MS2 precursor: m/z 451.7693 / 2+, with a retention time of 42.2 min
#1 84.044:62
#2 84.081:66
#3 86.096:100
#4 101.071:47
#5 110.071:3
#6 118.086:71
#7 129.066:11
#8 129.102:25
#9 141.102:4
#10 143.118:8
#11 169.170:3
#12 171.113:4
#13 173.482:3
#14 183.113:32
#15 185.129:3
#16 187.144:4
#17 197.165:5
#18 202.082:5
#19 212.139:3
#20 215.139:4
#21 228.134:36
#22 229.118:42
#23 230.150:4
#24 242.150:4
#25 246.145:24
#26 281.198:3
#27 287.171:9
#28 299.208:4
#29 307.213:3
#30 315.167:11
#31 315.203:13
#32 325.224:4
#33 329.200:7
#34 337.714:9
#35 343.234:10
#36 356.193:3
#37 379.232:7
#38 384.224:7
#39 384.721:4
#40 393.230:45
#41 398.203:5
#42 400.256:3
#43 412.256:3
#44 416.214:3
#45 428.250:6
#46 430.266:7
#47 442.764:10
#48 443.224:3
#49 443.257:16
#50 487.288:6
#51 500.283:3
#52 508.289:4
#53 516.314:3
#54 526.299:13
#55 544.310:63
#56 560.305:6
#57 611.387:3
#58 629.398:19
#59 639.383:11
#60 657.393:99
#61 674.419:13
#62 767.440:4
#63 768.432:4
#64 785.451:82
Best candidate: KTLSGGIQV, confident, 99%
Elemental formula: C39H71N11O13 | Matched intensity: 83% | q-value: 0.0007 | Order taken from the database: K1-T2
Peak assignments:
86.10	imm. L/I
657.39	b7
785.45	b8
118.09	y1
84.08	imm. K-NH3
544.31	b6
84.04	imm. Q-NH3
101.07	imm. Q
393.23	b8++
229.12	y2-NH3
228.13	y2-H2O
246.15	y2
629.40	a7
443.26	parent-NH3++
526.30	b6-H2O
639.38	b7-H2O
315.17	int. LSGG
343.23	b3
442.76	parent-H2O++
143.12	int. GI-CO
384.22	b8-H2O++
329.20	b7++
430.27	b4
487.29	b5
560.31	y6
202.08	int. SGG
768.43	b8-NH3
171.11	int. GI
767.44	b8-H2O
230.15	b2
187.14	int. TL-CO
215.14	int. TL
242.15	int. IQ
325.22	b3-H2O
412.26	b4-H2O
516.31	a6
212.14	b2-H2O
356.19	int. GGIQ

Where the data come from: organism=Homo sapiens. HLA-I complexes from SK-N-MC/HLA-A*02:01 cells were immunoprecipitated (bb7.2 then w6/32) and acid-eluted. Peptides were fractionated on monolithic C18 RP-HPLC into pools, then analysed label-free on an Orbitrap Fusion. Recorded for this sample: run type: fraction series; strain: SK-N-MC expressing HLA-A*02:01; material: cells; health: Ewing sarcoma; treatment: interferon gamma; dose: 100 IU/mL; time: 24 h; extract: HLA class I peptides (bb7.2 immunoprecipitation); fraction: 5. The samples were not digested with a protease. Fragmentation was carried out by HCD, with Orbitrap Fusion as the instrument.